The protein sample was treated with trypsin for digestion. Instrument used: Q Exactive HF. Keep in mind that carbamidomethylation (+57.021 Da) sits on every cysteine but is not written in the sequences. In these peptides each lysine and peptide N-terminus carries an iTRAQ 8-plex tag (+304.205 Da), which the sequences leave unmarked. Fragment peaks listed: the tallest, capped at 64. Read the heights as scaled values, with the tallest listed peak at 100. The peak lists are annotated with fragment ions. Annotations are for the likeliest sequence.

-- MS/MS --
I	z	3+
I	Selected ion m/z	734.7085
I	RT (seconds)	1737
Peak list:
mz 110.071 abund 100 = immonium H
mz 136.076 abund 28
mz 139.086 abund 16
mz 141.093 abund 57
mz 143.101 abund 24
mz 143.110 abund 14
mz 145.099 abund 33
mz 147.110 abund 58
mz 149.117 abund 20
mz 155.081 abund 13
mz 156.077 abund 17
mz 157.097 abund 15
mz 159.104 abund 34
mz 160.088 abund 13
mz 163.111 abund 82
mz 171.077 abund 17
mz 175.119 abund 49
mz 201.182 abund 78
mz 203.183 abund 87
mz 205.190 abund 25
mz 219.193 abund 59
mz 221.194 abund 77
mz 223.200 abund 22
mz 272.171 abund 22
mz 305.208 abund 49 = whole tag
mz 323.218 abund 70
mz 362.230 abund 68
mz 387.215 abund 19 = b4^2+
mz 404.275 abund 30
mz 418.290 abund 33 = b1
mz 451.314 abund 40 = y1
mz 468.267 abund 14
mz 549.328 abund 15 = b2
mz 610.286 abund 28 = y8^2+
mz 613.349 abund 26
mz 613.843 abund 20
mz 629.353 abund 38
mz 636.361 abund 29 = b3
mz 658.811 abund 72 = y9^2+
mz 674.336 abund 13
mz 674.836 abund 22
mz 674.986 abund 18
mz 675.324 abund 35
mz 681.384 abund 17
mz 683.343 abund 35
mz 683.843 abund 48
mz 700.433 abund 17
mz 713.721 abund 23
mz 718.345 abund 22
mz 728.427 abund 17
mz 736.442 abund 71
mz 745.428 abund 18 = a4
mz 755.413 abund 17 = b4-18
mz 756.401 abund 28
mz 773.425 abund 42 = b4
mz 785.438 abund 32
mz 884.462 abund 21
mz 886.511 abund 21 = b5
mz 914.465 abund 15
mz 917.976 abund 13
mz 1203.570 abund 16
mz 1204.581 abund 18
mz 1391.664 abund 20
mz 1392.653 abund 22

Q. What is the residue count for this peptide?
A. The peptide has 14 residues.

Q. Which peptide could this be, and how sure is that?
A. IMSHIPPGHDDCSK
Estimated probability: 0.99

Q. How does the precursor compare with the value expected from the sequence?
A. By calculation the m/z is 734.7134, which means an error of -6.6 ppm.

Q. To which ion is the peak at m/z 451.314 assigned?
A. Peak at m/z 451.314, assigned y1: the last residue (K), charge 1+.

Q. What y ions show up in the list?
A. y1, y8 and y9.

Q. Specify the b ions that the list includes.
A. b1, b2, b3, b4 and b5.